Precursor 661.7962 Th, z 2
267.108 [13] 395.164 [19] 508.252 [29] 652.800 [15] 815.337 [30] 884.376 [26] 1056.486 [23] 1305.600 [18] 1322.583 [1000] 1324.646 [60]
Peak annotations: 815.337 y7, 1056.486 y9, 267.108 b2, 395.164 b3, 508.252 b4, 884.376 b8, 1322.583 p
Proposed peptides:
* HEQLSSSDYEK (very likely, 90%)
Modifications: none
Calculated mass: 1321.5786 Da
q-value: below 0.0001
Protein match: Protein MLP1 (MLP1, Q02455)
Position in protein: 1293-1303
Taxon: Saccharomyces cerevisiae
Order taken from the database: H1-E2, S5-D8, Y9-K11

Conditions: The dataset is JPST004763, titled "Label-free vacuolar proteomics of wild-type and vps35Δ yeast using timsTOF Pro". Material from Saccharomyces cerevisiae was analysed. Protein cleavage by trypsin. Mass spectrometer used: timsTOF Pro.